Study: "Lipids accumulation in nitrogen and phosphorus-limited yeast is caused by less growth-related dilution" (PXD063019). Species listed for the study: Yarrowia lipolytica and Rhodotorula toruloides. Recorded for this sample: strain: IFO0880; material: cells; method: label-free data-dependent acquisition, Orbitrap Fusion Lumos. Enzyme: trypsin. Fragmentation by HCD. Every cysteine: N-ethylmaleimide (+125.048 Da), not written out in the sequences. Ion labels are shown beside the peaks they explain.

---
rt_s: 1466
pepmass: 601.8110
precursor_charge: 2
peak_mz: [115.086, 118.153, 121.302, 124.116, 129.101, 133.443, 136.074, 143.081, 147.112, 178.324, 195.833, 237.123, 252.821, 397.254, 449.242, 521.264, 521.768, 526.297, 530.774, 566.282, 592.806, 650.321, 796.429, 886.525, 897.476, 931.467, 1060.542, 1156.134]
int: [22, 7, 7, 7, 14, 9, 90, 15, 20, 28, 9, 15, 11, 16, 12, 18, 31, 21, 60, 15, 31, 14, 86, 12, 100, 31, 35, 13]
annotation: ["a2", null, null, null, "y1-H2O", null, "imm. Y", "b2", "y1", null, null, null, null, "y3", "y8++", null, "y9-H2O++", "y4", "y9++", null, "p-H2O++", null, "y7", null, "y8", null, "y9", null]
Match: AAYTGNVEHIK (99%)
Elemental formula: C53H83N15O17
Calculated mass: 1201.6091 Da
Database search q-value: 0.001
Precursor neutral mass: 1201.607 Da
Order not fixed by the main ion series: G5-V7, H9-I10